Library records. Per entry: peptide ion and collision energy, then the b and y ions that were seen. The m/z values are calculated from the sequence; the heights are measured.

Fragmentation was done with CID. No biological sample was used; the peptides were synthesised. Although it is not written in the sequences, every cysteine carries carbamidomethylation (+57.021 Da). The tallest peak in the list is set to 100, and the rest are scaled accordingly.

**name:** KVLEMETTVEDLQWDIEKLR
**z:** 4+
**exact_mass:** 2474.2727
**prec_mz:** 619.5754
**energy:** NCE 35
m/z,intensità %,assegnazione
288.203,4,y2
329.716,2,y5++
341.255,4,b3
365.694,4,b6++
387.229,4,y6++
400.896,2,y9+++
416.298,9,y3
439.238,2,y10+++
466.742,9,b8++
470.297,13,b4
480.269,9,y7++
482.253,9,y11+++
515.275,24,y12+++
516.276,22,b9++
544.298,22,y8++
545.341,7,y4
548.958,24,y13+++
580.797,11,b10++
582.640,29,y14+++
600.840,29,y9++
601.338,51,b5
638.310,7,b11++
658.425,53,y5
669.335,9,y16+++
694.853,7,b12++
712.349,4,y17+++
722.875,100,y11++
730.380,22,b6
750.044,7,y18+++
758.882,9,b13++
767.728,4,b19+++
772.409,82,y12++
773.452,20,y6
783.067,7,y19+++
822.933,40,y13++
831.428,9,b7
873.457,29,y14++
932.476,9,b8
937.978,4,y15++
1031.544,2,b9
//

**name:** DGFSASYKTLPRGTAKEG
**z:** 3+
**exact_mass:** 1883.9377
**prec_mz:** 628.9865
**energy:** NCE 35
m/z,intensità %,assegnazione
205.082,2,y2
320.124,4,b3
333.177,1,y3
407.156,2,b4
408.222,4,y8++
464.764,4,y9++
478.193,3,b5
515.288,8,y10++
562.283,3,y6
579.336,8,y11++
584.288,2,b11++
660.867,13,y12++
662.338,2,b12++
704.383,26,y13++
728.289,3,b7
739.902,46,y14++
741.373,7,b14++
776.891,12,b15++
783.418,100,y15++
815.437,8,y8
840.939,72,b16++
856.952,9,y16++
885.463,2,y17++
928.521,2,y9
957.431,2,b9
1029.569,5,y10
1070.515,2,b10
//

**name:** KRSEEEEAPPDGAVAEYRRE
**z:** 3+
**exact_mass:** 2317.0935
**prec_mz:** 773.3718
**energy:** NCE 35
m/z,intensità %,assegnazione
285.203,1,b2
304.162,3,y2
312.167,8,y4++
372.235,2,b3
412.206,1,y6++
444.707,1,b7++
461.741,6,y7++
480.225,2,b8++
497.259,3,y8++
501.278,4,b4
525.770,100,y9++
528.751,4,b9++
577.278,1,b10++
583.283,3,y10++
623.326,4,y4
630.321,6,b5
631.810,2,y11++
634.791,5,b11++
663.302,1,b12++
680.336,14,y12++
698.821,6,b13++
715.855,28,y13++
748.355,7,b14++
752.369,7,y5
759.363,9,b6
823.406,1,y6
844.897,13,y15++
848.395,3,b16++
888.406,16,b7
909.419,6,y16++
922.474,2,y7
929.926,2,b17++
959.443,20,b8
973.940,3,y17++
993.511,2,y8
1007.977,1,b18++
1017.456,18,y18++
1050.533,3,y9
1056.496,2,b9
1086.027,2,b19++
1268.575,29,b11
1695.782,2,b16
//

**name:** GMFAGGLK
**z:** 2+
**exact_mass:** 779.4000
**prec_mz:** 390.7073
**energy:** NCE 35
m/z,intensità %,assegnazione
189.069,26,b2
296.676,8,y6++
336.138,9,b3
362.197,2,y7++
374.240,7,y4
407.175,4,b4
445.277,14,y5
592.345,100,y6
634.302,2,b7
//

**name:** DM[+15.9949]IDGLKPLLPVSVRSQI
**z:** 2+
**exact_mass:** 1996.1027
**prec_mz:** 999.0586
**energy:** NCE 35
m/z,intensità %,assegnazione
491.181,2,b4
503.294,2,y4
548.202,3,b5
602.362,1,y5
604.872,1,y11++
661.286,8,b6
668.919,3,y12++
689.394,6,y6
753.972,34,y14++
789.381,1,b7
811.485,4,y15++
868.027,6,y16++
869.482,2,b16++
885.515,56,y8
886.434,28,b8
933.511,3,b17++
941.545,25,y17++
1111.683,2,y10
1112.602,7,b10
1208.736,100,y11
1209.655,72,b11
1336.831,12,y12
1506.937,3,y14
//

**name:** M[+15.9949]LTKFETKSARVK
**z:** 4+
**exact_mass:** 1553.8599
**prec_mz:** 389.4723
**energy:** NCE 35
m/z,intensità %,assegnazione
263.836,53,y7+++
280.679,7,y5++
355.873,87,y9+++
362.174,60,b3
395.251,13,y7++
432.254,100,y11+++
470.259,53,b12+++
473.319,33,y4
533.306,20,y9++
//

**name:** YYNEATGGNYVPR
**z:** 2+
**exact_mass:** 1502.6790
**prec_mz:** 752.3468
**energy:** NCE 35
m/z,intensità %,assegnazione
272.172,71,y2
327.134,9,b2
371.240,32,y3
381.698,2,y7++
441.177,7,b3
534.303,16,y4
570.219,16,b4
589.283,7,y11++
641.257,25,b5
648.346,11,y5
670.815,2,y12++
705.368,31,y6
742.304,7,b6
762.389,92,y7
799.326,5,b7
856.347,3,b8
863.437,100,y8
934.474,54,y9
970.390,5,b9
1063.517,18,y10
1133.453,18,b10
1177.560,23,y11
1232.522,60,b11
1329.575,2,b12
//

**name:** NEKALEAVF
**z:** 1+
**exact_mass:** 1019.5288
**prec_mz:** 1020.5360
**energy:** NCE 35
m/z,intensità %,assegnazione
372.188,2,b3
443.225,4,b4
556.309,8,b5
649.356,1,y6
685.352,16,b6
756.389,26,b7
777.451,4,y7
855.457,100,b8
//

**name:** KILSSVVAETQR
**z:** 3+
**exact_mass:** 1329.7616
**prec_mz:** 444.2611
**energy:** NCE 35
m/z,intensità %,assegnazione
175.119,5,y1
202.616,2,y3++
242.186,1,b2
267.138,5,y4++
303.178,53,y2
314.705,8,b6++
352.190,42,y6++
355.270,9,b3
364.239,67,b7++
399.758,86,b8++
401.725,3,y7++
404.225,45,y3
464.279,29,b9++
488.757,1,y9++
514.803,44,b10++
529.334,10,b5
533.268,70,y4
545.299,2,y10++
578.832,5,b11++
601.841,10,y11++
604.305,74,y5
628.403,100,b6
703.373,10,y6
727.471,47,b7
798.508,8,b8
//

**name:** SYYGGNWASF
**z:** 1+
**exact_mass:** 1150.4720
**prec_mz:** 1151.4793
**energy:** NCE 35
m/z,intensità %,assegnazione
471.187,2,b4
510.235,12,y4
528.209,4,b5
624.278,21,y5
642.252,15,b6
681.299,8,y6
738.321,25,y7
828.331,65,b7
899.368,75,b8
901.384,100,y8
986.400,62,b9
//

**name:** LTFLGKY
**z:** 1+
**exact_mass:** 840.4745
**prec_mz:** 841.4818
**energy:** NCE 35
m/z,intensità %,assegnazione
310.176,19,y2
362.207,47,b3
367.198,46,y3
475.292,49,b4
480.282,38,y4
532.313,62,b5
627.350,58,y5
660.408,100,b6
728.398,12,y6
//

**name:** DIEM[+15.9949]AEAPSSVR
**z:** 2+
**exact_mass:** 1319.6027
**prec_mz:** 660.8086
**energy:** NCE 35
m/z,intensità %,assegnazione
229.118,2,b2
274.187,3,y2
358.161,4,b3
361.219,4,y3
373.196,1,y7++
448.251,3,y4
482.232,8,y9++
505.196,12,b4
545.304,100,y5
546.753,43,y10++
576.233,20,b5
603.295,17,y11++
616.341,58,y6
705.276,28,b6
745.384,34,y7
776.313,58,b7
816.421,22,y8
873.366,3,b8
960.398,2,b9
963.456,12,y9
1047.430,3,b10
1092.499,4,y10
1146.498,6,b11
//

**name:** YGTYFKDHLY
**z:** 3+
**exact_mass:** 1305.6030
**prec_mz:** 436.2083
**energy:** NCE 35
m/z,intensità %,assegnazione
182.081,10,y1
221.092,5,b2
295.165,9,y2
322.140,3,b3
338.177,2,y5++
380.687,1,b6++
411.711,7,y6++
485.203,1,b4
493.243,12,y7++
506.730,15,b8++
543.766,28,y8++
547.251,5,y4
563.272,39,b9++
572.277,100,y9++
675.346,2,y5
822.414,3,y6
1012.452,1,b8
//

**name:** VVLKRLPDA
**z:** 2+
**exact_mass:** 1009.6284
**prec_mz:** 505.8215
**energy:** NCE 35
m/z,intensità %,assegnazione
199.144,13,b2
302.135,5,y3
312.228,2,b3
350.211,2,y6++
355.258,1,b6++
403.784,2,b7++
406.753,45,y7++
415.219,3,y4
440.323,3,b4
456.287,16,y8++
461.298,100,b8++
571.320,11,y5
596.424,13,b5
699.415,19,y6
709.508,9,b6
812.499,37,y7
911.567,1,y8
//